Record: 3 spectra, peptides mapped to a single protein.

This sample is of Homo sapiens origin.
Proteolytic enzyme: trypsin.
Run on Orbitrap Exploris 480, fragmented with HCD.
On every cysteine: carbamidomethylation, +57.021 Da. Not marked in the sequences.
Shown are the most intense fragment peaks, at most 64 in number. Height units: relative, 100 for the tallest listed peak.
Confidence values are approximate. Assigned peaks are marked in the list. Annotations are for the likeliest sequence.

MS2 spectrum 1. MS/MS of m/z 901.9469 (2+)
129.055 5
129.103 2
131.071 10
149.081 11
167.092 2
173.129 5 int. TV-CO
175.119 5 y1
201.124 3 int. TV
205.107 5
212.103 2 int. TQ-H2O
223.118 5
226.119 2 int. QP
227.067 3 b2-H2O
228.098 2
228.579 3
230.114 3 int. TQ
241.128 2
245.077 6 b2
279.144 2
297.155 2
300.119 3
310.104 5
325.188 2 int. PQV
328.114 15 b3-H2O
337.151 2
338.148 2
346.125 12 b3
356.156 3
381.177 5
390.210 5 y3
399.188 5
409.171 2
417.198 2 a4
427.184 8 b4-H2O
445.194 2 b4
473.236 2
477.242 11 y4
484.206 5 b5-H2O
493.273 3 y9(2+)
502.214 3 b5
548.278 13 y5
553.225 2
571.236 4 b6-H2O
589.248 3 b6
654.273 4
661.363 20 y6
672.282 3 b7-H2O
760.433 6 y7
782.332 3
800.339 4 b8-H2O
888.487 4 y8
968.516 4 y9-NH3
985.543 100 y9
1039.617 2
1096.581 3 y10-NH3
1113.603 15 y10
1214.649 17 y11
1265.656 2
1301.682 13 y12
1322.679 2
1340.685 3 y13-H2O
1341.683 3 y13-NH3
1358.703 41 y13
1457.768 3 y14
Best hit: EDTVGSTQPQVLASSQR (firm)

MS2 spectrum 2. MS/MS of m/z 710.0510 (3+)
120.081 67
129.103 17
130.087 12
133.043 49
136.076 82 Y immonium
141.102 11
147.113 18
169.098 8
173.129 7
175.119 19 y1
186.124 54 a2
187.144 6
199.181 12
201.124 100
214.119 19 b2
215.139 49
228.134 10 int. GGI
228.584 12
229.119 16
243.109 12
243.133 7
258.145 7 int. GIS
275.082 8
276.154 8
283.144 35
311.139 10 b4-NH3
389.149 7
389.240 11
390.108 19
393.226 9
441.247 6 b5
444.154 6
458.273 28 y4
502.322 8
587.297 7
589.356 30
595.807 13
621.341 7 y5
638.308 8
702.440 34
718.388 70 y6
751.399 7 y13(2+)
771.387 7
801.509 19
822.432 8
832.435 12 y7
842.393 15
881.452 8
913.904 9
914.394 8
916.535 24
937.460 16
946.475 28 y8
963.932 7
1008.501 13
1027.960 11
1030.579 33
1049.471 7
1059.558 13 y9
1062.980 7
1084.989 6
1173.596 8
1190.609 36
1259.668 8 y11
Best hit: NVGGISVIESLLNNPYPSVR (firm)

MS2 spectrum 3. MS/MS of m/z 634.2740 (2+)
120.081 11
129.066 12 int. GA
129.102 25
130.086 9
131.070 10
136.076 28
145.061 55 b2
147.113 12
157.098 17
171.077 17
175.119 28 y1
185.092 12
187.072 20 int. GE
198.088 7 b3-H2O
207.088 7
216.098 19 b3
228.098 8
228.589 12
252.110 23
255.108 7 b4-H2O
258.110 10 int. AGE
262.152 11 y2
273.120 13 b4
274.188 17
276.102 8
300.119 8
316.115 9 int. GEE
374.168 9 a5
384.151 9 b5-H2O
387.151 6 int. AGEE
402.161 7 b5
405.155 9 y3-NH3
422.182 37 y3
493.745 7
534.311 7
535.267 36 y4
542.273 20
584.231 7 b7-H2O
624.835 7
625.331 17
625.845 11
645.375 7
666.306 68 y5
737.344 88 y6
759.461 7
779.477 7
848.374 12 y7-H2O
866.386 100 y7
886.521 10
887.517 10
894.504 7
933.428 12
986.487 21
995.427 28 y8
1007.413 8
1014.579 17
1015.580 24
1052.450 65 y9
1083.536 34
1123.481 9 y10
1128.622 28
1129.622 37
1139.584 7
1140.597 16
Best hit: SGAGEEAMICSR (firm)

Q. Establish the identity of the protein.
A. Armadillo repeat-containing X-linked protein 4 (ARMCX4, Q5H9R4).